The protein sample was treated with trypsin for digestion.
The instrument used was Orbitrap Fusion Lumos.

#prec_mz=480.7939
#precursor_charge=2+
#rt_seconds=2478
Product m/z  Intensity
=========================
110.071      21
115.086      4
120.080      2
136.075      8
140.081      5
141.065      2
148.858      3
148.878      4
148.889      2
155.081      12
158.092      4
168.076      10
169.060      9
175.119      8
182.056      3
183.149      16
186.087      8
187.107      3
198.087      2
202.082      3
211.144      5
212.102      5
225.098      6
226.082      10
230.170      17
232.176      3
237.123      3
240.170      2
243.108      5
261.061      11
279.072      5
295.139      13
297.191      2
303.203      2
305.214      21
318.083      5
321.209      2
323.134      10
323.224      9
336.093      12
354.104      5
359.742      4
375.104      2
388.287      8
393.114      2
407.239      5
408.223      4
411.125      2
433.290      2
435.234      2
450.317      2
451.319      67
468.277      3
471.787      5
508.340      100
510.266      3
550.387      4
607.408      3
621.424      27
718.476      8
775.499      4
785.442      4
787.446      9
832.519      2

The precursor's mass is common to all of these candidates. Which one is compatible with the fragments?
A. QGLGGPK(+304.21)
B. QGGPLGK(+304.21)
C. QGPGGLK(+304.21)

Result: B, QGGPLGK(+304.21). Matched b and y ions stand at 5 for A, 10 for B and 6 for C.

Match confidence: high, 99%
Fragment matches: 508.34 (y2+); 451.32 (y1+); 621.42 (y3+); 305.21 (intact tag); 183.15 (int. PL-CO); 155.08 (int. GP); 168.08 (b2-H2O+); 226.08 (b3-NH3+); 323.13 (b4-NH3+); 169.06 (b2-NH3+); 186.09 (b2+); 718.48 (y4+); 225.10 (b3-H2O+); 212.10 (int. GGP); 471.79 (prec-H2O++); 243.11 (b3+); 211.14 (int. PL); 158.09 (a2+); 775.50 (y5+); 359.74 (y4++); 510.27 (b6+); 435.23 (b5-H2O+); 832.52 (y6+)